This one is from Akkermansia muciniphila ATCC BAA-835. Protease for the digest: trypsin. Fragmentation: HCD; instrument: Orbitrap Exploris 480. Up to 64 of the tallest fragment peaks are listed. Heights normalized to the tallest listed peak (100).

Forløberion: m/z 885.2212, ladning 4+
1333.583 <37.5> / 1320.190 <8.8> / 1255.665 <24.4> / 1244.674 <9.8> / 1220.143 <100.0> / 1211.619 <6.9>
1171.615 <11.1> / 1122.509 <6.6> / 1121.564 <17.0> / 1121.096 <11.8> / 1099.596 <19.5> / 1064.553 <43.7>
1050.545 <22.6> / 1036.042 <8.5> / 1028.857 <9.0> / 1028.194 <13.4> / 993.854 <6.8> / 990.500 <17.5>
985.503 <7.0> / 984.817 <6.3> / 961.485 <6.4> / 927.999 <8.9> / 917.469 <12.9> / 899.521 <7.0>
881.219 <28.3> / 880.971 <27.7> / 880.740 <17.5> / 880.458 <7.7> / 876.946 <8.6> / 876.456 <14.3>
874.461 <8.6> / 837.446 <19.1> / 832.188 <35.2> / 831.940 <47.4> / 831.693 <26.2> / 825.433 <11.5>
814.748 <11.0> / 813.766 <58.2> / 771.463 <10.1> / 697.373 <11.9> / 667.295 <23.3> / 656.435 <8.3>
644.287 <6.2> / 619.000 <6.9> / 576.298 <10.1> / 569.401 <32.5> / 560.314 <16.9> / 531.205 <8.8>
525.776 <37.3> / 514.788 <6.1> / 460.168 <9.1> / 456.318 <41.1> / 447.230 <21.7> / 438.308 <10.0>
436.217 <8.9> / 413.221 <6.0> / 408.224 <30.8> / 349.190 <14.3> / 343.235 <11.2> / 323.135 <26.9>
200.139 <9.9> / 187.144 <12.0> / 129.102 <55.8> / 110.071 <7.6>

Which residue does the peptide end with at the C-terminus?
That is arginine (R).

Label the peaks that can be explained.
1220.143 (y24(2+)), 813.766 (y24(3+)), 831.940 (y32(4+) M+1), 1064.553 (y21(2+)), 456.318 (b4), 525.776 (y11(2+)), 832.188 (y32(4+) M+2), 569.401 (b5), 881.219 (precursor-NH3(4+) M+1), 880.971 (precursor-NH3(4+)), 831.693 (y32(4+)), 1255.665 (y25(2+)), 1050.545 (y11), 447.230 (y5), 1099.596 (b10), 837.446 (y25(3+)), 990.500 (y29(3+)), 560.314 (y6), 349.190 (y7(2+)), 1028.194 (y30(3+)), 187.144 (a2), 697.373 (y7), 1121.096 (y22(2+)), 825.433 (y9), 343.235 (b3), 1171.615 (y23(2+)), 771.463 (b7), 576.298 (y12(2+)), 438.308 (b4-H2O), 1244.674 (b23(2+)), 460.168 (internal SDQE), 927.999 (y18(2+)), 1320.190 (y26(2+)), 1036.042 (y20(2+)), 656.435 (b6), 880.458 (y26(3+)), 110.071 (Imm-H), 899.521 (b8), 985.503 (y19(2+)), 1211.619 (y24-NH3(2+)), 619.000 (y18(3+)), 961.485 (y28(3+)), 514.788 (b9(2+)), 413.221 (y9(2+))

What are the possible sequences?
TLKLLSDQEAPTLGTDAYRLTVTPQGAHLASGGR, 0.99